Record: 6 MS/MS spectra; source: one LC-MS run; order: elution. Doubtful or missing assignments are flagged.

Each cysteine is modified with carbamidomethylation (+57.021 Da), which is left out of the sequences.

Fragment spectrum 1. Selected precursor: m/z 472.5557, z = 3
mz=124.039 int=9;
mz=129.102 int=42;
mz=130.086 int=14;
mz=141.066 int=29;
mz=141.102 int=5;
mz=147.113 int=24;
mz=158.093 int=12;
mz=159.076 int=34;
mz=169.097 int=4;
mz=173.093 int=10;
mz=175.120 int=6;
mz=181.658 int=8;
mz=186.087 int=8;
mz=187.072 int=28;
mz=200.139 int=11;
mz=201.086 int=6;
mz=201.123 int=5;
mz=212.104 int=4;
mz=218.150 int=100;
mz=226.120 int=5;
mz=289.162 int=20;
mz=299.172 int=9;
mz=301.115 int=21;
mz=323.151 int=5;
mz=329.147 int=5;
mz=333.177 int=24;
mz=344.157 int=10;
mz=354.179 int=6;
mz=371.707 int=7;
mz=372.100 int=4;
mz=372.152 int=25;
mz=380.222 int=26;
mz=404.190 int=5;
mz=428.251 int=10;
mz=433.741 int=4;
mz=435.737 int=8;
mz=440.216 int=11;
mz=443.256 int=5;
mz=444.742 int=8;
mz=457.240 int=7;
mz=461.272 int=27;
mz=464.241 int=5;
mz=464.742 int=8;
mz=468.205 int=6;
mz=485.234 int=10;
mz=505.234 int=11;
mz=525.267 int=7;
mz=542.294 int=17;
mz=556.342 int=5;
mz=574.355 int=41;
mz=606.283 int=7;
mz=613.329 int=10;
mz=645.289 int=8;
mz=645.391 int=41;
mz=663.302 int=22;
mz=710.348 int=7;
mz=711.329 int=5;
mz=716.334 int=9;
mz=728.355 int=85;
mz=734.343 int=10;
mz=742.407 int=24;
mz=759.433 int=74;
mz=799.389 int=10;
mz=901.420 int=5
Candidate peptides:
1) AEQPAGQAGTTDNR: 90%
Error: +1.1 ppm | Bonds covered: 9 of 13
Annotated peaks: 663.302: y6 | 289.162: y2 | 158.093: y1-NH3 | 505.234: y4 | 734.343: y7 | 173.093: a2 | 716.334: y7-H2O | 645.289: y6-H2O | 606.283: y5 | 175.120: y1 | 201.086: b2 | 323.151: y6-H2O++ | 329.147: b3 | 404.190: y3 | 901.420: y9-H2O
Likely co-fragmented peptide: GENALKDAK, charge 2, m/z 473.25; its peaks: 147.113: y1 | 187.072: b2 | 218.150: y2 | 301.115: b3 | 333.177: y3 | 372.152: b4 | 461.272: y4 | 485.234: b5 | 574.355: y5 | 613.329: b6 | 645.391: y6 | 728.355: b7 | 759.433: y7 | 799.389: b8

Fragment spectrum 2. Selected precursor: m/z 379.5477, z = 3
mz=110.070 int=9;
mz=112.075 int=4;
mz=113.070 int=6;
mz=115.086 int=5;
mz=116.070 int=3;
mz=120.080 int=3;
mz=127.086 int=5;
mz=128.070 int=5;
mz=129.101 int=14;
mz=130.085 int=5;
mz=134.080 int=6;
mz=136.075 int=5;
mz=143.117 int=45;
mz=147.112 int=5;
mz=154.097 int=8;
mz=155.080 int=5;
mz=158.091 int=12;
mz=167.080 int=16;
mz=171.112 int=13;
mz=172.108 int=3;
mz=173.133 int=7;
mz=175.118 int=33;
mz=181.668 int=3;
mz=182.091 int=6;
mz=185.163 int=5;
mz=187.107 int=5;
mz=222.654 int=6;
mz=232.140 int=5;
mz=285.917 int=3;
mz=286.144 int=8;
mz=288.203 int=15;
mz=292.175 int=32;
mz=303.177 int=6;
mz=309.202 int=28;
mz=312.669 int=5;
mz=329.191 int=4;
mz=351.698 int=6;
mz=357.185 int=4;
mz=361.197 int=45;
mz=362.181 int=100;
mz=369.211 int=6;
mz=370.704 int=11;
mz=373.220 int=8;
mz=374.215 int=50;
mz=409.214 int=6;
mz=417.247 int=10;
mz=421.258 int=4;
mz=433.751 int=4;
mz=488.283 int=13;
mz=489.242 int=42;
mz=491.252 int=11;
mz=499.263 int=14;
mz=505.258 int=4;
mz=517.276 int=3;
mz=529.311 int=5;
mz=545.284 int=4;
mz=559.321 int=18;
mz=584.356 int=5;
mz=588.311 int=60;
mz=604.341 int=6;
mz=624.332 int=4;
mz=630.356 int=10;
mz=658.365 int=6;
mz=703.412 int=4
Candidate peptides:
1) QAAAVHDRIR: 75%
2) VATRRYSGAR: 5%
The fragments do not clearly separate these candidates.
Annotated peaks under the best match: 175.118: y1 | 559.321: y4 | 288.203: y2 | 158.091: y1-NH3 | 110.070: imm(H) | 222.654: y3++ | 182.091: b2-H2O | 433.751: y7++ | 172.108: a2

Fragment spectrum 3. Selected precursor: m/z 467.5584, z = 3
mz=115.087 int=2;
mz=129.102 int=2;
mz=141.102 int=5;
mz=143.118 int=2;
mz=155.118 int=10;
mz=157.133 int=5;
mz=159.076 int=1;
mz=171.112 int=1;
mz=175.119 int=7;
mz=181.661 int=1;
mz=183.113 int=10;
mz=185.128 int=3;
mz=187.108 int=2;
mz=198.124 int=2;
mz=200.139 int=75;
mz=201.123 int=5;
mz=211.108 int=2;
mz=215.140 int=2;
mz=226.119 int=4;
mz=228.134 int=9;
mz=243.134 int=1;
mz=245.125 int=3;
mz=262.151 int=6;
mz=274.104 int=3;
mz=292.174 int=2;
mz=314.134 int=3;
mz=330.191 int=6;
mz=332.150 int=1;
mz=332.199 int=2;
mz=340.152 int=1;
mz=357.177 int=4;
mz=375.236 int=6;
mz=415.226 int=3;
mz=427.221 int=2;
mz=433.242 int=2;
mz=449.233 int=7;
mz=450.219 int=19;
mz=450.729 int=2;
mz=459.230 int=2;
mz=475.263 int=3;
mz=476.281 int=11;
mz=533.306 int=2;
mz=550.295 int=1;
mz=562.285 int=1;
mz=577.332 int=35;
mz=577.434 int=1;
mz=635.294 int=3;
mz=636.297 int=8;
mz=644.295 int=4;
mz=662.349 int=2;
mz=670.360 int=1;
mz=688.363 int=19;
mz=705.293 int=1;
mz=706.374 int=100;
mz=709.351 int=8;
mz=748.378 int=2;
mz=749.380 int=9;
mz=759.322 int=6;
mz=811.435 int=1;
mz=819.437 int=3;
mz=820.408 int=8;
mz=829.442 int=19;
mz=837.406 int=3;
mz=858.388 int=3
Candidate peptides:
1) TGDVAVVDGSGMHR: 90%
Error: +1.4 ppm | Bonds covered: 6 of 13
Annotated peaks: 175.119: y1 | 759.322: y7 | 644.295: y6 | 858.388: y8 | 274.104: b3 | 314.134: y6-NH3++ | 159.076: b2
Likely co-fragmented peptide: NIETTISR, charge 2, m/z 467.25; its peaks: 228.134: b2 | 262.151: y2 | 357.177: b3 | 375.236: y3 | 476.281: y4 | 577.332: y5 | 706.374: y6

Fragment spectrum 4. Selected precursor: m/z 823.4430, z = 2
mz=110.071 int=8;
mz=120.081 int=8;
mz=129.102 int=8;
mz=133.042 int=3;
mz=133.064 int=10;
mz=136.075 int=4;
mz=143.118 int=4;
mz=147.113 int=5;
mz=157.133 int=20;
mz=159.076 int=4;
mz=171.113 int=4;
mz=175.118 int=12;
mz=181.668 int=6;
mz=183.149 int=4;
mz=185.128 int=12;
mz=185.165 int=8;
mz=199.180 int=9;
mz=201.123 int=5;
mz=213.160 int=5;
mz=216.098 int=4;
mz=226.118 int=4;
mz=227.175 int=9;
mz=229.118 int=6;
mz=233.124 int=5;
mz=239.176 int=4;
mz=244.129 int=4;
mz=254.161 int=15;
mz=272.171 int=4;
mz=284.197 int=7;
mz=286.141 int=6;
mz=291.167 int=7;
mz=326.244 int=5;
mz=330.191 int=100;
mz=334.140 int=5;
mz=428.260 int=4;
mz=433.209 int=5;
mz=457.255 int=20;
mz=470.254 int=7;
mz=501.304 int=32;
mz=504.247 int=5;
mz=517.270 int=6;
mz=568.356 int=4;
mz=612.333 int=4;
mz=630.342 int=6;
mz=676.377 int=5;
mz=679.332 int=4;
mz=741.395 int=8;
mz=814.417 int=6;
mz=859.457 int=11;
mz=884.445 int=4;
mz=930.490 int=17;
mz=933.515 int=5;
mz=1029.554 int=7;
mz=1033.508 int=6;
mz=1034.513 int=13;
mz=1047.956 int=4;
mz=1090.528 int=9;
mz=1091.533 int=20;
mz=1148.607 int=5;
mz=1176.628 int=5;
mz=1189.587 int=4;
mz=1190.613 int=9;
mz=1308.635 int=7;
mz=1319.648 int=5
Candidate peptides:
1) AIVADFVATQEPIGSK: 99%
Error: -0.5 ppm | Bonds covered: 10 of 15
Annotated peaks: 501.304: y5 | 157.133: a2 | 930.490: y9 | 185.128: b2 | 859.457: y8 | 120.081: imm(F) | 129.102: y1-H2O | 284.197: b3 | 1029.554: y10 | 291.167: y3 | 470.254: b5 | 286.141: internal VAD | 630.342: y6 | 334.140: internal ADF | 1176.628: y11 | 147.113: y1 | 433.209: internal VADF | 612.333: y6-H2O

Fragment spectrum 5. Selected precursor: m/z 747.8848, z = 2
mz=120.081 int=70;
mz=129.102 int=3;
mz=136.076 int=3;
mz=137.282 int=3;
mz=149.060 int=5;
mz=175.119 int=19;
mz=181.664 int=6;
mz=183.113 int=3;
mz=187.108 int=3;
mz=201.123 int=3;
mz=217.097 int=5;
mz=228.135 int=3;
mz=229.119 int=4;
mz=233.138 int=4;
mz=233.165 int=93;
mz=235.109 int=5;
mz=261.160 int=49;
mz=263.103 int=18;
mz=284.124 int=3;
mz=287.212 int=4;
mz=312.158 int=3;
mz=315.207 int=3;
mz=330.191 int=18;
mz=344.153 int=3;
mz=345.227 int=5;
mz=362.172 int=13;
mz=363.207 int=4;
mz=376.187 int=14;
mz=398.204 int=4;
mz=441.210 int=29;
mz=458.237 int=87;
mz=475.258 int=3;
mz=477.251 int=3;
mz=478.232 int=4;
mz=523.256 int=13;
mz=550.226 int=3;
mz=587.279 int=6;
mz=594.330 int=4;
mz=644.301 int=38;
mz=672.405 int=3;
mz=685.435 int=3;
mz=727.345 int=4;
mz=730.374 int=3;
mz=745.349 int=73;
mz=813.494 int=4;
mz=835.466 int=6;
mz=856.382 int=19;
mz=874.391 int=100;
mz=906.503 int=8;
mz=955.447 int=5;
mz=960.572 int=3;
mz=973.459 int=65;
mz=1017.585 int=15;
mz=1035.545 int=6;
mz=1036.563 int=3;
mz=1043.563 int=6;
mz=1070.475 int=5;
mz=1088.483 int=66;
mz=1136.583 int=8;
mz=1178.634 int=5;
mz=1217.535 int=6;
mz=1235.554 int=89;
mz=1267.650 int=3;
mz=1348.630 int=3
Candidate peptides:
1) GAVMTEAYVIDAVR: 90%
Error: +0.2 ppm | Bonds covered: 8 of 13
Annotated peaks: 175.119: y1 | 1136.583: y10 | 906.503: y8 | 835.466: y7 | 1035.545: y9 | 345.227: y3 | 136.076: imm(Y) | 1267.650: y11 | 672.405: y6 | 228.135: b3
Likely co-fragmented peptide: FLFDVETGEPGER, charge 2, m/z 748.36; its peaks: 261.160: b2 | 458.237: y4 | 523.256: b4 | 587.279: y5 | 644.301: y6 | 745.349: y7 | 874.391: y8 | 973.459: y9 | 1088.483: y10 | 1235.554: y11

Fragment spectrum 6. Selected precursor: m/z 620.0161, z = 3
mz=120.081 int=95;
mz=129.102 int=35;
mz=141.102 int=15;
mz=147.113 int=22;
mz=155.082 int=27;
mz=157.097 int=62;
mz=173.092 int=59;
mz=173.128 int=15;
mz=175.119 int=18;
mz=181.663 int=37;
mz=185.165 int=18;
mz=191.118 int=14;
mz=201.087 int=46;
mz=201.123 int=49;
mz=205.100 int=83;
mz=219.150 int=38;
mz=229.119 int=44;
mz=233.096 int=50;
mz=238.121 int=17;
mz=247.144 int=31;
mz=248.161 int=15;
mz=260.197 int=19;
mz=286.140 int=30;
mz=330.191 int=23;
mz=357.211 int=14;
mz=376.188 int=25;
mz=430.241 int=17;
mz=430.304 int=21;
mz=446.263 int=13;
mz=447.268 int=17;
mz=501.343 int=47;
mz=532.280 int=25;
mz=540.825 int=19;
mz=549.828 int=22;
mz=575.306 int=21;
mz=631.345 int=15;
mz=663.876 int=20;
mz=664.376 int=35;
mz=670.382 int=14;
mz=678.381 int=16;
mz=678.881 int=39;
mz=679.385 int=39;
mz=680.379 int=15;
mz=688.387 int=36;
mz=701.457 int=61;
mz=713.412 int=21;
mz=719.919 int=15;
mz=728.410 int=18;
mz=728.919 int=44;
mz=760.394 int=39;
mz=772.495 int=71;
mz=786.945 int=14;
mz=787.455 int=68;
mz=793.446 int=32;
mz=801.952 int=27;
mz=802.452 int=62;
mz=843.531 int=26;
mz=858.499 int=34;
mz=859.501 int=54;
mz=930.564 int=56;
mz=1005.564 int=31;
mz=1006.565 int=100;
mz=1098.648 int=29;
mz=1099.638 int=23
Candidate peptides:
1) VEGVFVEPASAASIAGLLK: 99%
Error: +0.9 ppm | Bonds covered: 13 of 18
Annotated peaks: 120.081: imm(F) | 772.495: y8 | 701.457: y7 | 930.564: y10 | 201.123: a2 | 501.343: y5 | 229.119: b2 | 760.394: b7 | 129.102: y1-H2O | 286.140: b3 | 1098.648: y12 | 843.531: y9 | 532.280: b5 | 376.188: internal FVE | 549.828: y12++ | 147.113: y1 | 430.304: y4 | 260.197: y2 | 540.825: y12-H2O++ | 728.410: y15-H2O++ | 631.345: b6 | 786.945: y16++

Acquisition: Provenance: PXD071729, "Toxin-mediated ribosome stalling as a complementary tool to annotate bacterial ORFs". The sample material stems from Mycobacterium tuberculosis H37Rv. Proteolysis: trypsin. The peptides were measured on Orbitrap Eclipse.